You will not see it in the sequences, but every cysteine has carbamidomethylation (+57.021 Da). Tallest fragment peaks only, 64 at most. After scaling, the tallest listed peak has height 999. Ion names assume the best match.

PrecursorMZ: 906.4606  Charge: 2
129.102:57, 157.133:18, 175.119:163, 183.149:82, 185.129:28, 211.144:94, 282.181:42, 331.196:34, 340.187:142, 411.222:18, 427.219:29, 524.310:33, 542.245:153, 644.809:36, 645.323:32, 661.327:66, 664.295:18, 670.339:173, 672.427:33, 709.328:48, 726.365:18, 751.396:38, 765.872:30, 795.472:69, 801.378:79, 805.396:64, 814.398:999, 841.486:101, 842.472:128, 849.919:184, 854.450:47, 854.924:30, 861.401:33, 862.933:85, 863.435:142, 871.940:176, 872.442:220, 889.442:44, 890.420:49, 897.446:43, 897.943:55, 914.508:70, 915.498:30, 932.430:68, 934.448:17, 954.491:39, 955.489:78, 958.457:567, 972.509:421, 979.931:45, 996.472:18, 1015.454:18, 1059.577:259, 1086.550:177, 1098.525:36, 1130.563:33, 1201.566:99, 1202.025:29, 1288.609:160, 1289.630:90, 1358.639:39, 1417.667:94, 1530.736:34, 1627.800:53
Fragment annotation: 175.119 y1, 661.327 y5, 861.401 y7, 958.457 y8, 1086.550 y9, 1201.566 y10, 1288.609 y11, 644.809 y11 2+, 1417.667 y12, 709.328 y12 2+, 1530.736 y13, 765.872 y13 2+, 1627.800 y14, 814.398 y14 2+, 849.919 y15 2+, 185.129 b2, 282.181 b3, 524.310 b5, 726.365 b7, 854.450 b8, 805.396 y14-H2O 2+, 157.133 a2, 897.446 p-H2O 2+, 897.943 p-NH3 2+, 183.149 PL-CO internal, 211.144 PL internal, 340.187 PLE internal, 411.222 APLE internal, 427.219 PLES internal, 542.245 PLESD internal, 670.339 PLESDK internal
Putative peptide: IAPLESDKPAEQQTER, firm
Mods: none; Chemical formula: C76H126N22O29; Precursor mass error: +0.3 ppm; Intensity explained: 59%; Bonds covered: 11 of 15; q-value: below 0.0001; Observed mass: 1810.907 Da

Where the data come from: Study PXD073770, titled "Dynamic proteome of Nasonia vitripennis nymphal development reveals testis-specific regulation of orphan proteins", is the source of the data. The specimen is from Nasonia vitripennis. The proteins underwent trypsin digestion. Acquired on Q Exactive HF.